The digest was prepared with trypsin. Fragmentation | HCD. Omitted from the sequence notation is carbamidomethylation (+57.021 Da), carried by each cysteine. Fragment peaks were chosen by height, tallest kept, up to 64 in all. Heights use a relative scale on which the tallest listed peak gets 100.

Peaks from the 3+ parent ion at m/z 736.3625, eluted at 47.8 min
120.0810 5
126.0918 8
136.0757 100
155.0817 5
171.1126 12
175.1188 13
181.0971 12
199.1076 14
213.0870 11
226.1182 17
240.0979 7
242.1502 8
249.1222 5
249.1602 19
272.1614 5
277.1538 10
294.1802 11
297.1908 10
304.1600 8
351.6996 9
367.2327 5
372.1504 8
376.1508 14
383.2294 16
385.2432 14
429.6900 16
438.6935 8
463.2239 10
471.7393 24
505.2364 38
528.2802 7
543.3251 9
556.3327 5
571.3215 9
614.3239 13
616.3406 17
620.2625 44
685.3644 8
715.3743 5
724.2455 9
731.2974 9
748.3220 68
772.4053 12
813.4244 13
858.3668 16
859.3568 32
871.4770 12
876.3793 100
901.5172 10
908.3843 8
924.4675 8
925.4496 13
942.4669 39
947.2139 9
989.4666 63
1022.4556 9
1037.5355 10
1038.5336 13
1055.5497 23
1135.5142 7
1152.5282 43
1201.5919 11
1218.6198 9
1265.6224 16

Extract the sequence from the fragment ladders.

At charge 3+, a precursor m/z of 736.3625 gives a neutral mass of 2206.066 Da.

y ladder (C-terminus first), start = water + proton (19.018):
y1 175.1188: +156.1010 = R
y2 304.1600: +129.0412 = E
y4 505.2364: +201.0764 = maybe N + S; order not shown
y5 620.2625: +115.0261 = D
y6 748.3220: +128.0595 = Q
y7 876.3793: +128.0573 = Q
y8 989.4666: +113.0873 = L/I
y9 1152.5282: +163.0616 = Y
y10 1265.6224: +113.0942 = L/I
What remains between the final y ion and the whole peptide (MH+)? 941.45 = an unassigned stretch

b-ion series, N-terminus onward, starting at 1.007 (a proton):
b 171.1126: +170.1053 = maybe A + V, or G + L/I; order not shown
b 272.1614: +101.0488 = T
b 385.2432: +113.0818 = L/I
b 571.3215: +186.0783 = W
b 685.3644: +114.0429 = N
b 813.4244: +128.0600 = Q
b 942.4669: +129.0425 = E
b 1055.5497: +113.0828 = L/I
b 1218.6198: +163.0701 = Y

So far the sequence reads [170.1053]TLWNQELYLQQD[201.0764]ER, with masses in place of the unread parts. Mass does not tell L from I, so L stands for either.

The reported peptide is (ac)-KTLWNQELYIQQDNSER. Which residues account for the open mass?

170.1053 Da is (ac)-K, whose residues add up to 170.106.
201.0764 Da is NS, whose residues add up to 201.075.
The peptide's calculated mass is 2206.065 Da.

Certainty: near certain
Peak annotations: 136.08 -> imm. Y | 171.11 -> b1 | 175.12 -> y1 | 242.15 -> internal-IQ | 249.16 -> internal-LY-28 | 272.16 -> b2 | 277.15 -> internal-LY | 304.16 -> y2 | 367.23 -> b3-18 | 372.15 -> internal-NQE | 385.24 -> b3 | 429.69 -> y7-18^2 | 438.69 -> y7^2 | 463.22 -> b7-17^2 | 471.74 -> b7^2 | 505.24 -> y4 | 528.28 -> b8^2 | 543.33 -> a4 | 571.32 -> b4 | 620.26 -> y5 | 685.36 -> b5 | 731.30 -> y6-17 | 748.32 -> y6 | 813.42 -> b6 | 858.37 -> y7-18 | 859.36 -> y7-17 | 876.38 -> y7 | 942.47 -> b7 | 989.47 -> y8 | 1037.54 -> b8-18 | 1038.53 -> b8-17 | 1055.55 -> b8 | 1152.53 -> y9 | 1201.59 -> b9-17 | 1218.62 -> b9 | 1265.62 -> y10